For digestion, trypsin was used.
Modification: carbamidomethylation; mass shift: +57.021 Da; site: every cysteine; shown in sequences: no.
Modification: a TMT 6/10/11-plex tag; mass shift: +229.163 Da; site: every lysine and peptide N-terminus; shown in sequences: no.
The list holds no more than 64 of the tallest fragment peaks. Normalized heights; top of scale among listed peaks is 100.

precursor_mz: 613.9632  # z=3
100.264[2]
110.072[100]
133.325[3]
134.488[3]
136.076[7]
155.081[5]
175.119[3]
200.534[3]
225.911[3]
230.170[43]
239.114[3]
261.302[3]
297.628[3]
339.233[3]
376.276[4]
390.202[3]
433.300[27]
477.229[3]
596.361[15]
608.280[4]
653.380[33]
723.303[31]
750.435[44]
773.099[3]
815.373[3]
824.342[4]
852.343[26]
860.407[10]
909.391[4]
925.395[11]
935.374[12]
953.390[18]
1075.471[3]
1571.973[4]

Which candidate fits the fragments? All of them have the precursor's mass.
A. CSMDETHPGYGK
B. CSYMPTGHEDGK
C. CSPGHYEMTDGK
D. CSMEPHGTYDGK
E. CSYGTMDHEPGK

A - CSMDETHPGYGK. b and y ion matches: 11 for A, 4 for B, 4 for C, 5 for D and 4 for E.

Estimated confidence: 99%
Identified fragments:
376.28  y1+
433.30  y2+
596.36  y3+
653.38  y4+
750.44  y5+
390.20  b1+
477.23  b2+
608.28  b3+
723.30  b4+
852.34  b5+
953.39  b6+
935.37  b6-H2O+
925.40  a6+
155.08  int PG
239.11  int TH
110.07  immonium H
136.08  immonium Y
230.17  tag ion